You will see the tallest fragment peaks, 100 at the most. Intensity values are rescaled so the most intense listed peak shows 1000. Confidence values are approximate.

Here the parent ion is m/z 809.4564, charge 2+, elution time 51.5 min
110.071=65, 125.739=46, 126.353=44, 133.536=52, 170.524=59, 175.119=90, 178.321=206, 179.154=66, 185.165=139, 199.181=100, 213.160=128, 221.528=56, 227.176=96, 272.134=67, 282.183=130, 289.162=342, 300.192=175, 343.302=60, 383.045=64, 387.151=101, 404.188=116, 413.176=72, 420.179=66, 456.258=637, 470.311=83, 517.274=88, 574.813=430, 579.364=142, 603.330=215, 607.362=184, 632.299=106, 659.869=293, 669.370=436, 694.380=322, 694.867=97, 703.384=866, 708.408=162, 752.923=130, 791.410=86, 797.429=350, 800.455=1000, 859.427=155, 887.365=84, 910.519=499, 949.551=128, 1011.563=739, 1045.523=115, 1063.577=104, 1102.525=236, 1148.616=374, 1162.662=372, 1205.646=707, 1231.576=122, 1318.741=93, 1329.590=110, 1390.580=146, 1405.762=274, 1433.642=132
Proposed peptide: LVSLGHTLQGGVPSPR
ID confidence: 99%
Modified residues: none | Chemical formula: C71H120N22O21 | Mass error: -1.0 ppm | Bonds covered: 11 of 15 | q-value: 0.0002
Labelled peaks: 800.455 prec-H2O 2+, 703.384 y14 2+, 1011.563 y10, 1205.646 y12, 456.258 y4, 910.519 y9, 669.370 y7, 574.813 y11 2+, 1148.616 y11, 1162.662 b12, 797.429 y8, 694.380 y14-H2O 2+, 659.869 y13 2+, 1405.762 y14, 603.330 y12 2+, 607.362 b6, 300.192 b3, 708.408 b7, 579.364 a6, 185.165 a2, 282.183 b3-H2O, 752.923 y15 2+, 949.551 b9, 213.160 b2, 694.867 y14-NH3 2+, 1318.741 y13, 175.119 y1, 110.071 Imm-H

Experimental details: Species listed for the study: Yarrowia lipolytica and Rhodotorula toruloides. Recorded for this sample: strain: IFO0880; material: cells; method: label-free data-dependent acquisition, Orbitrap Fusion Lumos. Cleavage enzyme: trypsin. Dissociation method: HCD.